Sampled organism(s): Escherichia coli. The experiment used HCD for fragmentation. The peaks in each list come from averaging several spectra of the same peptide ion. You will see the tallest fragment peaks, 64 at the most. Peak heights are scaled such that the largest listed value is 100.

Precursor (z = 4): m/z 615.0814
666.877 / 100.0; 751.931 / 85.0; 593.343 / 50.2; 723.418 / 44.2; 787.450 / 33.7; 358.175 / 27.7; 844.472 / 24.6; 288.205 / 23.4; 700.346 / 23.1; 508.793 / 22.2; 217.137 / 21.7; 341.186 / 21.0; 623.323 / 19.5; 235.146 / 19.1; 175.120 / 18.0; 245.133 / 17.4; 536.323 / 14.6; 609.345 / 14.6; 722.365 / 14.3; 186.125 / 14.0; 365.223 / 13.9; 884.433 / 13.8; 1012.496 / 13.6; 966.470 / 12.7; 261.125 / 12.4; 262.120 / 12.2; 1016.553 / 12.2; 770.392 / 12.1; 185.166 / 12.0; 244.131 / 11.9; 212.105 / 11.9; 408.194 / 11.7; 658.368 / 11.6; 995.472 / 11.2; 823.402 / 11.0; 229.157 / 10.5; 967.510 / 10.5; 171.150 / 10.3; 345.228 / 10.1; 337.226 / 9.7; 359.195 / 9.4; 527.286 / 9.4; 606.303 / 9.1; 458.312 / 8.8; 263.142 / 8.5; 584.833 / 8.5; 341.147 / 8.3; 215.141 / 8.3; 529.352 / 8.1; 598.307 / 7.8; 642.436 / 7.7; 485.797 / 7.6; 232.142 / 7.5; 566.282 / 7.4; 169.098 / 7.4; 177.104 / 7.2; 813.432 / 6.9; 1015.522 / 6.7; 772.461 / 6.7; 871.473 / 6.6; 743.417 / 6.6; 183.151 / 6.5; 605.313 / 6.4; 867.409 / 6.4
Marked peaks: 175.120 y1 +R | 232.142 y2 +G | 345.228 y3 +L | 458.312 y4 +L | 529.352 y5 +A | 642.436 y6 +L | 485.797 y9 2+ +GRD | 536.323 y10 2+ +T | 593.343 y11 2+ +N | 666.877 y12 2+ +F | 723.418 y13 2+ +L | 751.931 y14 2+ +G | 787.450 y15 2+ +A | 844.472 y16 2+ +N | 623.323 b5 | 770.392 b6 +F | 884.433 b7 +N | 1012.496 b9 +AG | 584.833 y11-NH3 2+ | 658.368 y12-NH3 2+ | 743.417 y14-NH3 2+ | 605.313 b5-H2O | 606.303 b5-NH3 | 867.409 b7-NH3 | 995.472 b9-NH3 | 261.125 int(PY) | 262.120 int(FN) | 408.194 int(PYF)
Top candidate: KSPYFFNAGLFNTGRDLALLGR
Match confidence: confident
Molecular formula: C114H173N31O30
Calculated mass: 2456.2965 Da
Intensity explained: 56%
Protein: Orotate phosphoribosyltransferase (pyrE, P0A7E3)
Species: Escherichia coli
Order not fixed by the main ion series: K1-F5, G14-D16